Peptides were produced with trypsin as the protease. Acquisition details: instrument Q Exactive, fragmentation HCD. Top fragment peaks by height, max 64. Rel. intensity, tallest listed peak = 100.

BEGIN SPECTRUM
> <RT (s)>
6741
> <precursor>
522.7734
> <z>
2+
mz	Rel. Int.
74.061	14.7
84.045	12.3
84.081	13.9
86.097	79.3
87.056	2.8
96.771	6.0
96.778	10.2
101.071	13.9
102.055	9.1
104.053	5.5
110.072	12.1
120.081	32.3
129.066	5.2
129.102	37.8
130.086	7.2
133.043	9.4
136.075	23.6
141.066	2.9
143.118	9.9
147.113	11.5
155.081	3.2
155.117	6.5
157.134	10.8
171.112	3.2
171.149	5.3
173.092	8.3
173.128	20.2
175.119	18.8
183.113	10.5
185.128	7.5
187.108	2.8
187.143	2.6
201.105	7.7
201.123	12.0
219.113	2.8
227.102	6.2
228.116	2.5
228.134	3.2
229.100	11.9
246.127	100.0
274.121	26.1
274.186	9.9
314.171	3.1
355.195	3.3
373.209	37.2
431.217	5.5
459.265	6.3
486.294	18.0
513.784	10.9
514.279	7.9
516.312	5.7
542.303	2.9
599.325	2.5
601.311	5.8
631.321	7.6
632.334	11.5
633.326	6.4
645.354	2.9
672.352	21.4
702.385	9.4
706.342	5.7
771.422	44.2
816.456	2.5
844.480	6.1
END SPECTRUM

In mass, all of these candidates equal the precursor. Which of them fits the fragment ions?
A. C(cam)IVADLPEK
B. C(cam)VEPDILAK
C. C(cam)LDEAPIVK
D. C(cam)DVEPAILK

Final answer: A, C(cam)IVADLPEK. Matched b and y ions per candidate: 7 for A, 1 for B, 3 for C and 1 for D.

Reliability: 99%
Assigned peaks:
| m/z | ion |
|---|---|
| 147.113 | y1 |
| 373.209 | y3 |
| 486.294 | y4 |
| 601.311 | y5 |
| 672.352 | y6 |
| 771.422 | y7 |
| 274.121 | b2 |
| 129.102 | y1-H2O |
| 130.086 | y1-NH3 |
| 355.195 | y3-H2O |
| 133.043 | a1 |
| 246.127 | a2 |
| 143.118 | int(VA-CO) |
| 171.112 | int(VA) |
| 227.102 | int(PE) |
| 84.045 | imm(E-H2O) |
| 84.081 | imm(K-NH3) |
| 86.097 | imm(L/I) |
| 102.055 | imm(E) |